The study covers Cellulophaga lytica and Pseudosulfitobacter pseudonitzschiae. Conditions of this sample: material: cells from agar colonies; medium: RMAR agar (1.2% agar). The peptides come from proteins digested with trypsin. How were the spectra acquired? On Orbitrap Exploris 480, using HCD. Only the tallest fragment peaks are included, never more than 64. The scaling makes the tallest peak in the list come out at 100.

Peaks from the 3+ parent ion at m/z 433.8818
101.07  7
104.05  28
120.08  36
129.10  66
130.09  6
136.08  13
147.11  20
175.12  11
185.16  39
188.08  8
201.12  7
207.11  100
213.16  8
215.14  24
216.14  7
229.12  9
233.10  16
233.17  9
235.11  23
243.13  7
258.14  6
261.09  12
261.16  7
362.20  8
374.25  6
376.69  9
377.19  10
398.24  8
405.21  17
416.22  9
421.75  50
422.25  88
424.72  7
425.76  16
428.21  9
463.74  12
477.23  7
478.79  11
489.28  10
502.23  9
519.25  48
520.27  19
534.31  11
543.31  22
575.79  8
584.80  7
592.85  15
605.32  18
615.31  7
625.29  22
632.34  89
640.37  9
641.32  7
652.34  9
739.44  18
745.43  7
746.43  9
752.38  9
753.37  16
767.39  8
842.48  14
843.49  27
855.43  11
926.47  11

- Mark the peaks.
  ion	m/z
y1 +K	147.11
y3 +SQ	362.20
y4 +D	477.23
y7 +SKY	855.43
y7^2	428.21
y8 +A	926.47
y8^2	463.74
y9^2 +L	520.27
y10^2 +E	584.80
b2 +ME	261.09
y1-18	129.10
y1-17	130.09
y2-17	258.14
y10-18^2	575.79
a2	233.10
immonium Q	101.07
immonium M	104.05
immonium Y	136.08

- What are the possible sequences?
    MELASKYDSQK | 98%

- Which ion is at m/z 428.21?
  The signal at m/z 428.21 corresponds to y7^2, namely the last 7 residues (SKYDSQK), charge 2+.